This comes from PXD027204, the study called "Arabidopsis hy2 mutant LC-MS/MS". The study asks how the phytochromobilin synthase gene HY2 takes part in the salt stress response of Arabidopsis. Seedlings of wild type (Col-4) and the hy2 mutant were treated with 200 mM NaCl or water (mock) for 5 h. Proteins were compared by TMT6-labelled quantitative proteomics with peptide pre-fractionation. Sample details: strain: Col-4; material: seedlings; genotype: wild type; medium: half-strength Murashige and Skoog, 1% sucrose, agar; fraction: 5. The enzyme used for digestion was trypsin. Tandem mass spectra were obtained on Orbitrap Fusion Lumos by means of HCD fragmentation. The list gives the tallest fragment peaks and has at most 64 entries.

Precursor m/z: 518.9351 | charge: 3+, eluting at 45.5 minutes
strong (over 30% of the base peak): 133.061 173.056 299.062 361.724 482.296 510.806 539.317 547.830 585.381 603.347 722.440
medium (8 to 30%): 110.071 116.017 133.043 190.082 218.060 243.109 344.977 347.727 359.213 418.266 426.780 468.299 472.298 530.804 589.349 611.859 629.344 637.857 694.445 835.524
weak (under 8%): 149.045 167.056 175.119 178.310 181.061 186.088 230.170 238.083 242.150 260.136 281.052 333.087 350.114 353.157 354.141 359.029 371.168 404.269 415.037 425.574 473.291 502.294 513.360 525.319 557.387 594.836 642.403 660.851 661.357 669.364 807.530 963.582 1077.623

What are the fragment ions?
y1 133.061, y2 190.082, y3 350.114, b1 359.213, b2 472.298, b3 585.381, b4 722.440, b4++ 361.724, b5 835.524, b5++ 418.266, b6 963.582, b6++ 482.296, b7++ 510.806, b8 1077.623, b8++ 539.317, b9++ 603.347, y2-NH3 173.056, y3-NH3 333.087, b6-H2O++ 473.291, b7-NH3++ 502.294, b8-NH3++ 530.804, b9-NH3++ 594.836, a3 557.387, a4 694.445, a5 807.530, int. QG 186.088, int. C[+57.0215]G 218.060, int. IQ 242.150, int. QGG 243.109, int. QGGQ 371.168, imm. H 110.071, imm. C(cam) 133.043, tag ion 230.170

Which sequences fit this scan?
[+229.1629]-EILHIQGGQC[+57.0215]GN (0.99)

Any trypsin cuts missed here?
None were missed.